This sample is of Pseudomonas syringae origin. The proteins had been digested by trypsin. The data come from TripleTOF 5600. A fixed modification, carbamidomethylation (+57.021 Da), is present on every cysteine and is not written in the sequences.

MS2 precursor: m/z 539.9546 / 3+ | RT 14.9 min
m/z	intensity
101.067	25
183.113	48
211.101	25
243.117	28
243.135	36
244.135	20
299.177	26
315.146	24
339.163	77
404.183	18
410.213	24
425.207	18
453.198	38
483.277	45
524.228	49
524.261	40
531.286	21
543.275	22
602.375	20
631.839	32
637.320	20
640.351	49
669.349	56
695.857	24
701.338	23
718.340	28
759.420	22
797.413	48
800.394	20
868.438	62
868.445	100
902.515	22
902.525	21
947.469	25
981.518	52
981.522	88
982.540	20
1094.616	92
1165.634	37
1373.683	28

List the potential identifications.
[Gln->pyro-Glu]-QVQNALLAQWHAAGK
Reliability: near certain
Other possibilities: none

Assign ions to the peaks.
868.445 y8; 1094.616 y10; 981.522 y9; 339.163 b3; 669.349 y6; 640.351 y12^2; 183.113 a2; 797.413 y7; 1165.634 y11; 631.839 y12-17^2; 315.146 internal-QW; 695.857 y13-17^2; 637.320 b6

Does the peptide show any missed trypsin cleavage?
No, none.